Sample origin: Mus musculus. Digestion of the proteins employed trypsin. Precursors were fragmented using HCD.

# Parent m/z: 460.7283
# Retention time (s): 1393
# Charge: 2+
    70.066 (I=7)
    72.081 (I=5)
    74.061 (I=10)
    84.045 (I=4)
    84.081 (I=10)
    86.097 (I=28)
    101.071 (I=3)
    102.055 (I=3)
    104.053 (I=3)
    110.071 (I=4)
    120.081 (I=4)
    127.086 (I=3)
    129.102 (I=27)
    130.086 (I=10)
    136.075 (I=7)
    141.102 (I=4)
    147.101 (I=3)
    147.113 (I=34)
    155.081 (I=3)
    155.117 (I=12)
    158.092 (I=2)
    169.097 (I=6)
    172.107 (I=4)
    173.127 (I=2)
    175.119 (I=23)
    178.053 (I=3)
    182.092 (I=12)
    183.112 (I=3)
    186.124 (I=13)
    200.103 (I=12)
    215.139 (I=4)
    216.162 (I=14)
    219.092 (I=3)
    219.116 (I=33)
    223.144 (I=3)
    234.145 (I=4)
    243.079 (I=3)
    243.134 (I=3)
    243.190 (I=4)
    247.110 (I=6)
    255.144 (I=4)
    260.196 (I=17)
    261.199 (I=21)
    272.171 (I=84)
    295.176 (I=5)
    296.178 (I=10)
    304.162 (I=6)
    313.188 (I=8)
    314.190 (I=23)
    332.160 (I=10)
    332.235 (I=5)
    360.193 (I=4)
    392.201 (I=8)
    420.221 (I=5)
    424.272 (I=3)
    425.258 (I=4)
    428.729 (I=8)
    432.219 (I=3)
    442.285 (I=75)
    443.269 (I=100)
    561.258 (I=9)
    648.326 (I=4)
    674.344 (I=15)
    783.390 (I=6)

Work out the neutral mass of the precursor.
A neutral mass of 919.442 Da follows from (m/z − 1.00728) × 2.

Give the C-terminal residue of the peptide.
Arginine, R.

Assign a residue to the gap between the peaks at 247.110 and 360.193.
Gap of 113.083 observed, consistent with residue mass 113.084 for leucine or isoleucine (L/I).

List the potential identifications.
M[Oxidation]VLEQER
Estimated probability: 0.99

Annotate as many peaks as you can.
imm V 72.081
imm E-18 84.045
imm L/I 86.097
imm Q 101.071
imm E 102.055
imm M 104.053
y1-17 158.092
y1 175.119
b2-64 183.112
a2 219.116
b2 247.110
y2 304.162
b3 360.193
precursor-64^2 428.729
y3 432.219
y4 561.258
y5 674.344

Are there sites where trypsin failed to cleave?
Missed sites: 0.